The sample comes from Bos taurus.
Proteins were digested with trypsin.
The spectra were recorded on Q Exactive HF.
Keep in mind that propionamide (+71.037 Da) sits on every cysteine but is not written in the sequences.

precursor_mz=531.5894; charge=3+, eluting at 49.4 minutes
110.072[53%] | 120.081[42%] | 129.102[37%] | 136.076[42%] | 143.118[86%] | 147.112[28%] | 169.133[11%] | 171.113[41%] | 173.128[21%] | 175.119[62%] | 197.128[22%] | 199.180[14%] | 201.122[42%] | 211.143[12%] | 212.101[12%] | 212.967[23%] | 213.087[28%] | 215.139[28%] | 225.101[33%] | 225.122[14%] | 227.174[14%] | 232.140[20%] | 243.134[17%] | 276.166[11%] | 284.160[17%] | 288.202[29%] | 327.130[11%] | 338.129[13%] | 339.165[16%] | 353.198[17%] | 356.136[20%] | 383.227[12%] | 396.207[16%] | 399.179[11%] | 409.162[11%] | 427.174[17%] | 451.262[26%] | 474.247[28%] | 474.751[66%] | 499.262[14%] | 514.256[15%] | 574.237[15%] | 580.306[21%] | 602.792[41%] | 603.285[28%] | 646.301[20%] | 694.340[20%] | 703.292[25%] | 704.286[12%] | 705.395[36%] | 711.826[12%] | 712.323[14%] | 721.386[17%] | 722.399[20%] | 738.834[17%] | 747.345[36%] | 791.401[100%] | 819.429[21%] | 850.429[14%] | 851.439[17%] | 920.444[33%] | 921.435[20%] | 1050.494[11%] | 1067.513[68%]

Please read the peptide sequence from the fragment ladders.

In neutral form, the 3+ precursor at m/z 531.5894 has a mass of 1591.746 Da.

y-ion ladder, read starting at the C-terminus, from H2O plus a proton (19.018):
y1 175.119: +156.101 = R
y2 288.202: +113.083 = L/I
y3 451.262: +163.060 = Y
y4 580.306: +129.044 = E
y5 694.340: +114.034 = N
y6 791.401: +97.061 = P
y7 920.444: +129.043 = E
y8 1067.513: +147.069 = F
MH+ minus the last y ion: 525.24 = a stretch of undetermined residues

The steps fix (525.24 Da)FEPNEYLR, where a mass stands for residues that they leave open. Each L may be isoleucine.

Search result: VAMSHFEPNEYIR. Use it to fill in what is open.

- VAMSH: calculated 525.237, observed 525.24
The whole peptide comes to 1591.745 Da, against 1591.746 measured.

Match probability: 99%
Assignments: H immonium = 110.07 | F immonium = 120.08 | Y immonium = 136.08 | a2 = 143.12 | b2 = 171.11 | y1 = 175.12 | internal PN = 212.10 | y2 = 288.20 | internal MSH-18 = 338.13 | y5-17^2 = 339.17 | internal MSH = 356.14 | y6^2 = 396.21 | internal AMSH = 427.17 | y3 = 451.26 | y4 = 580.31 | y9^2 = 602.79 | y10^2 = 646.30 | y5 = 694.34 | y11^2 = 711.83 | y11^2 M+1 = 712.32 | y12-17^2 = 738.83 | y12^2 = 747.35 | y6 = 791.40 | y7 = 920.44 | y8-17 = 1050.49 | y8 = 1067.51